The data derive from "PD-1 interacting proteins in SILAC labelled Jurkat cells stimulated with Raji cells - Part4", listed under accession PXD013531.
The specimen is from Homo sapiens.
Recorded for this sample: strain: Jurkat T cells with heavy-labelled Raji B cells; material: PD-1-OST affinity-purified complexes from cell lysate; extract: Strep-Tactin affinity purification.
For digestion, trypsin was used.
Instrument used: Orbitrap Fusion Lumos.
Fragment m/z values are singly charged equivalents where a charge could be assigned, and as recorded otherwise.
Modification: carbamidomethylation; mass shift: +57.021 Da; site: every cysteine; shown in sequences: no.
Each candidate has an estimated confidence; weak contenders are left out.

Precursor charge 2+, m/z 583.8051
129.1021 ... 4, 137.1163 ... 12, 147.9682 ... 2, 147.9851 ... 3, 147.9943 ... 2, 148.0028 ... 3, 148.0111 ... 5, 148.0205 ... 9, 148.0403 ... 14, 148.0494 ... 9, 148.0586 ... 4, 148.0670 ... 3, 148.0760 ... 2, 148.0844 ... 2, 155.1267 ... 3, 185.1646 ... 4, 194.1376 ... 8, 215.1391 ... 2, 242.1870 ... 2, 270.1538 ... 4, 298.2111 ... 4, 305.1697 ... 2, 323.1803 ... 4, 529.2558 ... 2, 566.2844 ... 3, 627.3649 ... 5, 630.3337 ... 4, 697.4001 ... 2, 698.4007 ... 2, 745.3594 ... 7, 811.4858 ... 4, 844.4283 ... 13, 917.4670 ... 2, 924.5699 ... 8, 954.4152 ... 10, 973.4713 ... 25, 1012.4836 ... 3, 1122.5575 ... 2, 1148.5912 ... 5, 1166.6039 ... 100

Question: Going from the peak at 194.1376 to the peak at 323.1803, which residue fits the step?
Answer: The match is glutamate (E): gap 129.0427, residue mass 129.0426.

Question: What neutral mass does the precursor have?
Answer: The m/z less the proton mass (1.00728), all multiplied by 2, is 1165.596 Da.

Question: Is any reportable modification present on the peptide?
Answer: Yes. Modification entry: a heavy SILAC label on K2 and a heavy SILAC label on K10.

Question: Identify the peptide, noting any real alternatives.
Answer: GK(+8)EVDNFVDK(+8) (99%)

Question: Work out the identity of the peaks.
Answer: y1-H2O+ 137.1163 | y1+ 155.1267 | b2+ 194.1376 | y2+ 270.1538 | b3-H2O+ 305.1697 | b3+ 323.1803 | y5+ 630.3337 | y6+ 745.3594 | y7+ 844.4283 | y8+ 973.4713 | b9+ 1012.4836 | precursor+ 1166.6039

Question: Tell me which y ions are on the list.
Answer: y1, y2, y5, y6, y7 and y8.

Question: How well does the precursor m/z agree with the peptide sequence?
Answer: The m/z calculates to 583.8048, so the error is +0.6 ppm.

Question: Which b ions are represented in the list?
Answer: b2, b3 and b9.

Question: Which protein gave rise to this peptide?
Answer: Coatomer subunit delta (ARCN1, P48444), residues 232 to 241.